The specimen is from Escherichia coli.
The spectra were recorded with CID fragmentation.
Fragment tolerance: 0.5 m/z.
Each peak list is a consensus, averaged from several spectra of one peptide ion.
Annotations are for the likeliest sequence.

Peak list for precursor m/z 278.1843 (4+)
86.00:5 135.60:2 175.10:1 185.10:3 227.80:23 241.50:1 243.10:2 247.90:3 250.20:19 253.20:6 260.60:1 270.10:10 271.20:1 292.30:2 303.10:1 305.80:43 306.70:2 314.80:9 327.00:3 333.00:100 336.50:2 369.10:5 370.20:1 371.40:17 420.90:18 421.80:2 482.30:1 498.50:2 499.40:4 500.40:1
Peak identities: 135.60 -> b2++; 185.10 -> b3++; 247.90 -> y6+++; 250.20 -> y4++; 253.20 -> b2-NH3+; 270.10 -> b2+; 305.80 -> y5-H2O++ or b5++; 314.80 -> y5++; 333.00 -> y8+++; 369.10 -> b3+; 370.20 -> b3+ isotope; 371.40 -> y6++; 420.90 -> y7++; 499.40 -> y4+; 500.40 -> y4+ isotope
Likeliest peptide: IRVIEPVKR
Estimated confidence: near certain, 99%
Elemental formula: C50H92N16O12 | Taxon: Escherichia coli